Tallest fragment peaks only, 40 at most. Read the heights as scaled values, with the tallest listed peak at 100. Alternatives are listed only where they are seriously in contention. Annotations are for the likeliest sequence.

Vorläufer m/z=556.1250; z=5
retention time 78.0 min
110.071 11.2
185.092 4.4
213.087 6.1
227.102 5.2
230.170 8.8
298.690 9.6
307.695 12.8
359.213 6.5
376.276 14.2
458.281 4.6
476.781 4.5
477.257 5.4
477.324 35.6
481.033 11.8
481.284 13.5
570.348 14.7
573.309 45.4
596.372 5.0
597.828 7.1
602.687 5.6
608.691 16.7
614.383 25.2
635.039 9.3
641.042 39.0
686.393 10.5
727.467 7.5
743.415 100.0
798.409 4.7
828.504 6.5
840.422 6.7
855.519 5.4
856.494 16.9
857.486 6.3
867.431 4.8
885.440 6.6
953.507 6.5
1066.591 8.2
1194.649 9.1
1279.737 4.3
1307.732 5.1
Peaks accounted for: {"b5": 743.415, "b3": 573.309, "y15+++": 641.042, "y2": 477.324, "y3": 614.383, "b6": 856.494, "y14+++": 608.691, "y13+++": 570.348, "y1": 376.276, "y3++": 307.695, "immonium H": 110.071, "b4": 686.393, "y3-H2O++": 298.690, "tag ion": 230.170, "y4": 727.467, "a6": 828.504, "b1": 359.213, "internal PD": 213.087, "y5": 855.519, "y3-H2O": 596.372, "b2": 458.281, "internal PD-CO": 185.092}
Call: (tmt)-EVDIGIPDATGRLEILQIHTK(tmt) - confident, 99%
Formula: C118[13C]8H212N30[15N]2O37
Monoisotopic mass: 2775.5900 Da
Cleavages seen: 13 of 20
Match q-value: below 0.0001
From protein: Transitional endoplasmic reticulum ATPase (VCP, P55072)
Residues: 366-386
Taxon: Homo sapiens

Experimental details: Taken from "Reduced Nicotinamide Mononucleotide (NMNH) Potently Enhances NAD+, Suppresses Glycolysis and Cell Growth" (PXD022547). The sample material stems from Homo sapiens. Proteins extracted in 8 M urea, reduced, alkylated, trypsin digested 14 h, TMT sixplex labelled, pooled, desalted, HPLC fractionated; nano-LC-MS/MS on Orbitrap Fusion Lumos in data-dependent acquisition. Conditions of this sample: material: cultured cells. Protease for the digest: trypsin. Fragmentation was carried out by HCD, with Orbitrap Fusion Lumos as the instrument.